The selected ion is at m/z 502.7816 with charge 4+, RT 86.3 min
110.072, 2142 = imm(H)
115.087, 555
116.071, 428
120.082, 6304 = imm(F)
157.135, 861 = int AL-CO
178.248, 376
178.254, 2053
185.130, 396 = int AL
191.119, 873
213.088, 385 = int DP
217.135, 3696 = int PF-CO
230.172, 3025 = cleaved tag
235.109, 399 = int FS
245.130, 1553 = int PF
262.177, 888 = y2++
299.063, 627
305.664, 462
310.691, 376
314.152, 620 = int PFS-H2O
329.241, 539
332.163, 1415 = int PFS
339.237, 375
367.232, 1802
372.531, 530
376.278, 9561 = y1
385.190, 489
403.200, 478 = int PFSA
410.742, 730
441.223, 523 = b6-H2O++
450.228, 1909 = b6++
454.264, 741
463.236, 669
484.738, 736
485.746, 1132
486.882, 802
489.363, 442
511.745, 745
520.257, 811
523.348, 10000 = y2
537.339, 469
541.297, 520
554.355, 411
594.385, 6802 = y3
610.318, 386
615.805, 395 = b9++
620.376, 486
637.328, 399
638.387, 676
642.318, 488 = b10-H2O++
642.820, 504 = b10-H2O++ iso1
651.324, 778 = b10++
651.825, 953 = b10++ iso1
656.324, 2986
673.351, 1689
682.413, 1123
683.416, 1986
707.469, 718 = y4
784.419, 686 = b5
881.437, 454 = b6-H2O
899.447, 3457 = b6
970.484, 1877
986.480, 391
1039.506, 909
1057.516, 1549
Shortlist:
* HSSDK(tmt)DPFSALAFK(tmt) (prob. 99%)
Calculated mass: 2007.0831 Da; Error: +7.0 ppm; Matched intensity: 65%; Cleavages seen: 7 of 13; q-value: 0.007; From protein: Elongation factor G (fusA, B8G1W3); Protein's organism: Desulfitobacterium hafniense; Order not shown by the fragments: H1-K5, P7-S9

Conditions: The sample material stems from Desulfitobacterium hafniense DCB-2. Conditions of this sample: strain: DCB-2; material: cells; extract: OFF-Gel peptide fraction; fraction: 09. The digest was prepared with trypsin. How were the spectra acquired? On Orbitrap Fusion Lumos, using HCD.